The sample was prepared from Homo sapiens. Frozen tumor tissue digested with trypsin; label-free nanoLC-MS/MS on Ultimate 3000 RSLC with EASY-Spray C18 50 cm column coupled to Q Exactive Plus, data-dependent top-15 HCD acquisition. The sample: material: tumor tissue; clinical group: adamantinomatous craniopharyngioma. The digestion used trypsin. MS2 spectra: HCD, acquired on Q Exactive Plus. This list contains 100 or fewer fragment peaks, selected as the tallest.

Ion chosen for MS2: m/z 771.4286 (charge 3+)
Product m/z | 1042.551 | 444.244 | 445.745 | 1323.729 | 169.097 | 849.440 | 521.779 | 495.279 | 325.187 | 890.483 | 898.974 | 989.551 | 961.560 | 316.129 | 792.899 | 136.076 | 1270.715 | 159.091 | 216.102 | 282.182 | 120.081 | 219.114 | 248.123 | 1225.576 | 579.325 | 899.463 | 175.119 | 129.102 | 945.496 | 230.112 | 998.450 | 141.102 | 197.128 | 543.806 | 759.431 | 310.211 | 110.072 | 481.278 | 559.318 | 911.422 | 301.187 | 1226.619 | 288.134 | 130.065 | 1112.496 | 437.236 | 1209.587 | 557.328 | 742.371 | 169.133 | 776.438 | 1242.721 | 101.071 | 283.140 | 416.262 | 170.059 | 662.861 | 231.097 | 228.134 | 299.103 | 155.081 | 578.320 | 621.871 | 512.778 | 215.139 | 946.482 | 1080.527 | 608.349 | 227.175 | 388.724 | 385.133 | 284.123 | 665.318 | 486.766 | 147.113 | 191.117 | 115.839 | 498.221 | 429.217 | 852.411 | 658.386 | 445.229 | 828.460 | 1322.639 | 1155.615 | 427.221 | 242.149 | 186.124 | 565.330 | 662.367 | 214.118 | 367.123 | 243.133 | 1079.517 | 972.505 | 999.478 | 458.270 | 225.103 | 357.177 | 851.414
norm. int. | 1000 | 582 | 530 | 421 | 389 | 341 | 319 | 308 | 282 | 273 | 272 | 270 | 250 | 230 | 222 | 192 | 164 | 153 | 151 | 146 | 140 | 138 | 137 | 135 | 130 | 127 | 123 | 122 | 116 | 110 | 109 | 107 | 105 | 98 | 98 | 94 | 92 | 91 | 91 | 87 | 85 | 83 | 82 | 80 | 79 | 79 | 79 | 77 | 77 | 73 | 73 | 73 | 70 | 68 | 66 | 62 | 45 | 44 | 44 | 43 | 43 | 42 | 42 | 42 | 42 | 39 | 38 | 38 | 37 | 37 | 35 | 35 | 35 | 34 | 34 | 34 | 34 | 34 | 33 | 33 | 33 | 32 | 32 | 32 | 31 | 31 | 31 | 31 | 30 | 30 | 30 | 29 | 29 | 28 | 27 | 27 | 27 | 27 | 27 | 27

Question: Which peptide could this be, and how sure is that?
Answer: PGRPLSPANVPALPGETVTSPVR
Chance of being right: 99%

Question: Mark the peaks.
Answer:
155.081 b2
175.119 y1
186.124 y3(2+)
282.182 internal-PAL
283.140 internal-PAN
284.123 internal-PGE
388.724 b8(2+)
437.236 b9-17(2+)
445.745 b9(2+)
458.270 y4
486.766 b10-17(2+)
495.279 b10(2+)
512.778 y10-18(2+)
521.779 y10(2+)
543.806 b11(2+)
559.318 y5
578.320 y11(2+)
579.325 b12(2+)
608.349 b6
658.386 y6
662.367 y13(2+)
759.431 y7
776.438 b8
890.483 b9
945.496 y9
961.560 a10
989.551 b10
1042.551 y10
1242.721 a13
1270.715 b13
1323.729 y13

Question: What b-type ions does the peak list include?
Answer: b2, b6, b8, b9, b10, b11, b12 and b13.

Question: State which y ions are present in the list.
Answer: y1, y3, y4, y5, y6, y7, y9, y10, y11 and y13.

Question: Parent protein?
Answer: MICAL-like protein 2 (MICALL2, Q8IY33), residues 707 to 729.